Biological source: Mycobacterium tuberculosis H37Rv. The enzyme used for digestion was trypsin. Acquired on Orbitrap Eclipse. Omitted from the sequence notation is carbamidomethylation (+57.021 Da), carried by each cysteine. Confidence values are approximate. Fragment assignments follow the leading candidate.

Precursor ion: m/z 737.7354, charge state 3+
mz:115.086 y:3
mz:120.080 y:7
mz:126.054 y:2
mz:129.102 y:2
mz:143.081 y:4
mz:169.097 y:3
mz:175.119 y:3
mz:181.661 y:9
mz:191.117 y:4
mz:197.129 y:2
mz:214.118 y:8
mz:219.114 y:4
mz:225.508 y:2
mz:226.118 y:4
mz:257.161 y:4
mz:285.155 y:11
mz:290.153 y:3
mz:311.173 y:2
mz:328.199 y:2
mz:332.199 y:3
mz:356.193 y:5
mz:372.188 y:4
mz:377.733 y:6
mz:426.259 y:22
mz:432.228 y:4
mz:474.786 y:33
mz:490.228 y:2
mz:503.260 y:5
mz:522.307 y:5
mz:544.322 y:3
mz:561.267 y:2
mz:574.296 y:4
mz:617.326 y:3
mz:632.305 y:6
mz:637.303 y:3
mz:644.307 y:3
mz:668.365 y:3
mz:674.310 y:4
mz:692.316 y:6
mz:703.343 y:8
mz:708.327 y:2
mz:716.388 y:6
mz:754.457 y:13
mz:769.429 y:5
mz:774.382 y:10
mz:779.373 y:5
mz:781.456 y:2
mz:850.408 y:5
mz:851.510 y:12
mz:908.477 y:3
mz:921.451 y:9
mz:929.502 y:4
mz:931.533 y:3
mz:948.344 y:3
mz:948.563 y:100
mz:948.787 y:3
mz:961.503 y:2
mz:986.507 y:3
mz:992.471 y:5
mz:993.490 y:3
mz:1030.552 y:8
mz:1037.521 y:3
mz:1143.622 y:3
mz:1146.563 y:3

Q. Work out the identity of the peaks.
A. [(175.119, "y1+ +R"), (544.322, "y5+"), (754.457, "y7+ +PL"), (377.733, "y7++"), (851.510, "y8+ +P"), (426.259, "y8++"), (948.563, "y9+ +P"), (474.786, "y9++"), (143.081, "b2+ +AA"), (214.118, "b3+ +A"), (285.155, "b4+ +A"), (356.193, "b5+ +A"), (503.260, "b6+ +F"), (632.305, "b7+ +E"), (703.343, "b8+ +A"), (774.382, "b9+ +A"), (921.451, "b10+ +F"), (931.533, "y9-NH3+"), (781.456, "y16-H2O++"), (1146.563, "b13-H2O+"), (115.086, "a2+"), (257.161, "a4+"), (328.199, "a5+"), (197.129, "int. VP"), (290.153, "int. AAF"), (120.080, "imm. F")]

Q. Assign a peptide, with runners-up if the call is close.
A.
  AAAAAFEAAFAATVPPPLIAANR, 99%
Probable co-eluting peptide: AFLLTNVVELAER, 2+, precursor 737.92. Ions: b2+ 219.114, b3+ 332.199, y5+ 617.326, y8+ 929.502, y9+ 1030.552